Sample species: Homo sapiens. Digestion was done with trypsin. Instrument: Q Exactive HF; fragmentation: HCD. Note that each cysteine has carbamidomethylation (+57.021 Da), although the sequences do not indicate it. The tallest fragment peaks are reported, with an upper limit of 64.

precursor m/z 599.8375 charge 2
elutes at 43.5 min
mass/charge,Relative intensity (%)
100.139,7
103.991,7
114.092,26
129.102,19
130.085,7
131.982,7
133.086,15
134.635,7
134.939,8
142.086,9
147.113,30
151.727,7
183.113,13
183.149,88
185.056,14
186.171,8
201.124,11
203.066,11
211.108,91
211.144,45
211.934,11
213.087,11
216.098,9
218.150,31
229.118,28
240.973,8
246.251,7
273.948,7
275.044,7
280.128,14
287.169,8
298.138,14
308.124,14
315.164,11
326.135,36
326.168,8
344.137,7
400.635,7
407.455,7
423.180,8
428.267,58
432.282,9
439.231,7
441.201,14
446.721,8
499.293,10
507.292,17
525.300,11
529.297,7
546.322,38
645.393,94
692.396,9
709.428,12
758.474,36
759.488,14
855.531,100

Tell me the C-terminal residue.
Lysine, symbol K.

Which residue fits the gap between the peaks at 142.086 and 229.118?
A difference of 87.032 is observed; it matches serine (S), residue mass 87.032.

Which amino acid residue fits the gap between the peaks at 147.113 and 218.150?
The two peaks differ by 71.037; this matches alanine (A), residue mass 71.037.

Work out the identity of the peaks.
y1 = 147.113, y2 = 218.150, y4 = 432.282, y5 = 546.322, y6 = 645.393, y7 = 758.474, y8 = 855.531, y8++ = 428.267, y10++ = 529.297, b1 = 142.086, b2 = 229.118, b4 = 441.201, y1-H2O = 129.102, y1-NH3 = 130.085, b2-H2O = 211.108, b3-H2O = 326.135, a1 = 114.092, a2 = 201.124, int. PI-CO = 183.149, int. SD-H2O = 185.056, int. SD = 203.066, int. PI = 211.144, int. DP = 213.087, int. NT = 216.098, int. VNT = 315.164, int. PIVNT = 525.300

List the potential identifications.
* (fo)-LSDPIVNTLAK | 85%

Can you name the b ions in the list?
b1, b2 and b4.

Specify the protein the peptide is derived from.
S-phase kinase-associated protein 2 (SKP2, Q13309), residues 218 to 228.

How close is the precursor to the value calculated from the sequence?
Calculated m/z 599.8375 implies an error of 0.0 ppm.